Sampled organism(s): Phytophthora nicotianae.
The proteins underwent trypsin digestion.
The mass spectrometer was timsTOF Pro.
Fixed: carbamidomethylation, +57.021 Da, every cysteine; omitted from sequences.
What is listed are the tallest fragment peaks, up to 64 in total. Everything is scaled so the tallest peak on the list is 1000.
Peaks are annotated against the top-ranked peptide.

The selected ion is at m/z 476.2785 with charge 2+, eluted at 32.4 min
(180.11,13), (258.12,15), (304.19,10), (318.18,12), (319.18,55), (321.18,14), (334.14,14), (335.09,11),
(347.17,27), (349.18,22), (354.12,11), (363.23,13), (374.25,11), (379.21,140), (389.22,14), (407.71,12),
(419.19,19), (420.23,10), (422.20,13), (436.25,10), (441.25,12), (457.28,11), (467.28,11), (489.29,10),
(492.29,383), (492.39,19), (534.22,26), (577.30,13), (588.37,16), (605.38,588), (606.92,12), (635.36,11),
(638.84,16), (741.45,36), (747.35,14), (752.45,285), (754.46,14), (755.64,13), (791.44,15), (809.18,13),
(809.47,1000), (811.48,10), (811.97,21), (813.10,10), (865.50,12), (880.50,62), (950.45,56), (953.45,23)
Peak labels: int. GFI 318.18, a4 319.18, b4 347.17, int. FIL 374.25, y3 379.21, y4 492.29, y5 605.38, y6 752.45, y7 809.47, y8 880.50
Proposed peptides:
#1 AAGFILGFR	near certain, 99%
Mods: none
Formula: C46H70N12O10
Mass error: +9.1 ppm
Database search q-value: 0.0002
Measured neutral mass: 950.542 Da
Cleavage: one end was not made by the enzyme
Order not shown by the fragments: G7-R9